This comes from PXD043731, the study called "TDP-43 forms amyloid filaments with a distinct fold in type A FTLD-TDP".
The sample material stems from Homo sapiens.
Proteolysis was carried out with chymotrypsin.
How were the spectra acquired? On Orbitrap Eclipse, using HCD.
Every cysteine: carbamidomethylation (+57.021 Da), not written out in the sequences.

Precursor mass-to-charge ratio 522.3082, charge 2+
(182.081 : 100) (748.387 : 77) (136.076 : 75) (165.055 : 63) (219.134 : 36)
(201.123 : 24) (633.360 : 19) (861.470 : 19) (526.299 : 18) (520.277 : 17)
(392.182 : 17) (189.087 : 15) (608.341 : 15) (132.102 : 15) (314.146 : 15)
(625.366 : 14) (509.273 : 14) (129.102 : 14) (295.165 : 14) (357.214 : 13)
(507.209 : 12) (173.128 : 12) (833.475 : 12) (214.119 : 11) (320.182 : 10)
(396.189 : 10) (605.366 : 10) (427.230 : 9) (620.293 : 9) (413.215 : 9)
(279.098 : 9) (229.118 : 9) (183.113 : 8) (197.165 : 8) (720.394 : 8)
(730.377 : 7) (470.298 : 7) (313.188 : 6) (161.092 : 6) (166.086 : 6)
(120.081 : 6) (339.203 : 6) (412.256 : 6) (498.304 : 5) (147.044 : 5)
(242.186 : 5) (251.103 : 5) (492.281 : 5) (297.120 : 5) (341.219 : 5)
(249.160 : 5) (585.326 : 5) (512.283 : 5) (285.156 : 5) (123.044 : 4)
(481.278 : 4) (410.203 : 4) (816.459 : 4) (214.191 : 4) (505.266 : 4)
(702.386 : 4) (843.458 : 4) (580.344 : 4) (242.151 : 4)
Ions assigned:
132.102	y1 +L
219.134	y2 +S
320.182	y3 +T
214.119	b2 +VN
285.156	b3 +A
413.215	b5 +GA
526.299	b6 +I
625.366	b7 +V
201.123	y2-H2O
396.189	b5-NH3
509.273	b6-NH3
608.341	b7-NH3
498.304	a6
242.151	GAI internal
313.188	AGAI internal
314.146	NAGA internal
341.219	GAIV internal
Peptide call: VNAGAIVVTSL (almost certain, 99%)
PTMs: none | Formula: C46H82N12O15 | Mass error: -0.4 ppm | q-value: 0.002 | Measured neutral mass: 1042.602 Da